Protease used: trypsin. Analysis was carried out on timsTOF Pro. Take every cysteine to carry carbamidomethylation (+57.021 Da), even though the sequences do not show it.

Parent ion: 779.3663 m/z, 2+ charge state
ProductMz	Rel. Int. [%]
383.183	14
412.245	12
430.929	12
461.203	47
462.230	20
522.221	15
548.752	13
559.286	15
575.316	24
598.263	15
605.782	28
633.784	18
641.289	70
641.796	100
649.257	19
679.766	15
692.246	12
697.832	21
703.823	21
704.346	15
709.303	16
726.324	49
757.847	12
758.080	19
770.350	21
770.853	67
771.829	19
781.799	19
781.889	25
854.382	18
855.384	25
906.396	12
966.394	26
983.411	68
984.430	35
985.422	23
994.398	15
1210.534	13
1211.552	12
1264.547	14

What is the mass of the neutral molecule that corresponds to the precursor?
The neutral mass is 1556.718 Da, from (m/z − 1.00728) × 2.

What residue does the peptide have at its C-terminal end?
Arginine (R)

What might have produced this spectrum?
  YLANIEQQHGN(deam)GGR (0.85)
  none of these (0.15)

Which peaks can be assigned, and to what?
641.796: y12(2+) M+1 | 641.289: y12(2+) | 983.411: y9 | 770.853: p-NH3(2+) | 726.324: y7 | 461.203: y5 | 605.782: y11(2+) | 966.394: y9-NH3 | 575.316: b5 | 770.350: p-H2O(2+) | 697.832: y13(2+) | 462.230: b4 | 854.382: y8 | 709.303: y7-NH3 | 704.346: b6 | 598.263: y6 | 1264.547: y12-NH3 | 1210.534: y11 | 548.752: y10(2+)

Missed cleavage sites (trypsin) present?
No, none.

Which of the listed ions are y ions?
y5, y6, y7, y8, y9, y10, y11, y12 and y13.

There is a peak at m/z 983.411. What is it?
m/z 983.411 is due to y9, that is, the last 9 residues (EQQHGNGGR), charge 1+.